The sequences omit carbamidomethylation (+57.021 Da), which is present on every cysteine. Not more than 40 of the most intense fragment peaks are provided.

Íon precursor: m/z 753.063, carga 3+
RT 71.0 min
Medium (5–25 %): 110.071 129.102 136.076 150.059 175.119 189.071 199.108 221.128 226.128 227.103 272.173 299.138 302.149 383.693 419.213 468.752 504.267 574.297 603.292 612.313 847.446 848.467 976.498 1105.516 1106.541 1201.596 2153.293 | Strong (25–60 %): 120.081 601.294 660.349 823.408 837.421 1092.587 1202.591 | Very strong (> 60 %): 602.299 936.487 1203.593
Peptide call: PAGGGVGAGAAAVASAGVIYPYQPR
Posterior probability: 0.90
Elemental formula: C101H157N29O30
Intensity explained: 33%
Bonds covered: 8 of 24
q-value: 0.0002
Taxon: Homo sapiens
Precursor neutral mass: 2256.167 Da
Interpreted peaks: 175.12 y1, 272.17 y2, 660.35 y5, 823.41 y6, 468.75 y7++, 1092.59 y9, 837.42 b12, 936.49 b13, 136.08 immonium Y

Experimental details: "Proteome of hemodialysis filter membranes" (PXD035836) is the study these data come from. The sample originates from Homo sapiens. enzyme=trypsin. MS/MS fragmentation: HCD.